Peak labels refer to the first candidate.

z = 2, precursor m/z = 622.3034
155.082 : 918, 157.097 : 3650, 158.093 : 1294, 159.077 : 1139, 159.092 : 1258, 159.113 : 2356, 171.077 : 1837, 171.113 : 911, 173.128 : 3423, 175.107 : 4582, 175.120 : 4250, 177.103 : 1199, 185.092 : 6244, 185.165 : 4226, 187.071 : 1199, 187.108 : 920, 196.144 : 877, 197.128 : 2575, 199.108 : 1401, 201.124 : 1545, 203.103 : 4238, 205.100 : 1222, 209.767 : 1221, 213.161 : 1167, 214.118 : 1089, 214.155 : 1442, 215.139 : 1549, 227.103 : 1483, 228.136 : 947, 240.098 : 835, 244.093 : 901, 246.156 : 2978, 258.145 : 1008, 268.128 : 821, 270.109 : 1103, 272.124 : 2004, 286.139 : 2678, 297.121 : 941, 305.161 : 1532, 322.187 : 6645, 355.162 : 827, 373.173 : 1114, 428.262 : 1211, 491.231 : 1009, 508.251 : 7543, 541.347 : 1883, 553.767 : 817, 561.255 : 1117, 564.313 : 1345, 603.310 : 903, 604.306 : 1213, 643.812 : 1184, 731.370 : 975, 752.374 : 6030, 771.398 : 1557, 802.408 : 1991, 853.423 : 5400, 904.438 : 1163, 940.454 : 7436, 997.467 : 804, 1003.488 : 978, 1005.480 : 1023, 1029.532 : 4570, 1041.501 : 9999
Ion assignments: 158.093 y_1-NH3 | 159.077 internal GE-CO | 171.113 internal LG | 175.107 a_2 | 175.120 y_1 | 185.092 b_2-H2O | 187.071 internal GE | 203.103 b_2 | 286.139 b_3-H2O | 305.161 y_2-NH3 | 322.187 y_2 | 373.173 b_4-H2O | 508.251 y_4 | 604.306 y_5-NH3 | 752.374 y_6 | 853.423 y_7 | 940.454 y_8 | 1041.501 y_9
Candidates, best first:
- TTTSTMLGEFR: 0.99
Modified residues: none | Molecular formula: C52H86N14O19S | Calculated mass: 1242.5914 Da | Share of listed intensity explained: 51% | Bond coverage: 7 of 10 | Precursor neutral mass: 1242.592 Da | Order taken from the database: M6-L7, G8-E9

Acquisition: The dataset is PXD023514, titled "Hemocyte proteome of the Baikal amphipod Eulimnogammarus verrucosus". Descriptive proteome of circulating hemocytes from the Lake Baikal endemic amphipod Eulimnogammarus verrucosus, to catalogue hemocyte proteins including immune-related ones. Two protein extracts were prepared, one with and one without SDS to improve membrane protein recovery, each measured in three technical replicates. Conditions of this sample: organism: Eulimnogammarus verrucosus; material: hemocytes. Proteolysis: trypsin. Data acquired on Q Exactive.